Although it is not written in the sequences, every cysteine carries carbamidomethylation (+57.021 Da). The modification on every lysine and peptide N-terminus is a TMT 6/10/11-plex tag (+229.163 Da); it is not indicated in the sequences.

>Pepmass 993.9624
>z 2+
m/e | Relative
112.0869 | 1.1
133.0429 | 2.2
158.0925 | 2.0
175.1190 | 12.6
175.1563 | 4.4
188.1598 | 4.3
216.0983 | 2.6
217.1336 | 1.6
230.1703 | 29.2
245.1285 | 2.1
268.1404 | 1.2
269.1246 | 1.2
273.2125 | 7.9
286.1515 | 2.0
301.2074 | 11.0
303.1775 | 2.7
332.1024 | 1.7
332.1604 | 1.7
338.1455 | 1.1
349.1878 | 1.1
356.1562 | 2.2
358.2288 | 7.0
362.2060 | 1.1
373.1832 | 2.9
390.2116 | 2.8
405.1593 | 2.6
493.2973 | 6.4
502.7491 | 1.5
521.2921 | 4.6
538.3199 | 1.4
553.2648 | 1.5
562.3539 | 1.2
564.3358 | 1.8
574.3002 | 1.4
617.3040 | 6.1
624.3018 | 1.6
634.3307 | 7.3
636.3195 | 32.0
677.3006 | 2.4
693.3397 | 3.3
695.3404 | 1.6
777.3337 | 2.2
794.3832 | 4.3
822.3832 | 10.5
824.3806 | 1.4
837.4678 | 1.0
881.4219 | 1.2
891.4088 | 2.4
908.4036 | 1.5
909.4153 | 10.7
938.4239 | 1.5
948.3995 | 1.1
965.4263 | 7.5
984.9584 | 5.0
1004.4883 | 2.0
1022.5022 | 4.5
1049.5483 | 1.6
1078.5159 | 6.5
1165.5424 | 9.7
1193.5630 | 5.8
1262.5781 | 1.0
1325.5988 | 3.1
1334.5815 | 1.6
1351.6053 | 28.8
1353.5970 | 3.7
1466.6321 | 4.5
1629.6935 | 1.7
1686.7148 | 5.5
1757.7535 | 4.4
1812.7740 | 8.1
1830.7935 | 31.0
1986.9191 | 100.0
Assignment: AGYDGESIGNCPFSQR
Probability: 99%
PTMs: only the fixed ones; Chemical formula: C81[13C]4H128N23[15N]O29S; Calculated monoisotopic mass: 1985.9104 Da; Mass error: -0.1 ppm; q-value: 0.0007; From protein: Chloride intracellular channel protein 6 (CLIC6, Q96NY7); Observed mass: 1985.910 Da; Order not shown by the fragments: P12-F13
Peak identities:
112.0869: imm R-NH3
133.0429: imm C(cam)
158.0925: y1-NH3
175.1190: y1
216.0983: internal SQ
217.1336: internal PF-CO
230.1703: cleaved tag
245.1285: internal PF
273.2125: a1
286.1515: y2-NH3
301.2074: b1
303.1775: y2
332.1024: internal GNC
332.1604: internal PFS
358.2288: b2
373.1832: y3-NH3
390.2116: y3
405.1593: internal CPF
493.2973: a3
521.2921: b3
617.3040: y5-NH3
634.3307: y5
636.3195: b4
693.3397: b5
777.3337: y6-NH3
794.3832: a6
822.3832: b6
881.4219: a7
891.4088: b7-H2O
908.4036: y7
909.4153: b7
948.3995: y8-NH3
965.4263: y8
984.9584: prec-H2O²⁺
1004.4883: b8-H2O
1022.5022: b8
1078.5159: y9
1165.5424: y10
1193.5630: b10
1325.5988: a11
1334.5815: y12-NH3
1351.6053: y12
1353.5970: b11
1466.6321: y13
1629.6935: y14
1686.7148: y15
1986.9191: prec

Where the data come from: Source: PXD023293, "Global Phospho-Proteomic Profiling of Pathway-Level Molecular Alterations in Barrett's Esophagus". Organism: Homo sapiens. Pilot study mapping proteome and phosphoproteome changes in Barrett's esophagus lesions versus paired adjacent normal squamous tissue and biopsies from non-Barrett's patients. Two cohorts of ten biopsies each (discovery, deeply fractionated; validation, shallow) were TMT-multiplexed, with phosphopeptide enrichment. Recorded for this sample: material: esophageal biopsy; multiplexed: Barrett's esophagus, paired adjacent normal and non-Barrett's control biopsies. Digestion: trypsin. Instrument | Q Exactive HF-X. Processing: isotope clusters collapsed and converted to charge 1; other peaks left as measured.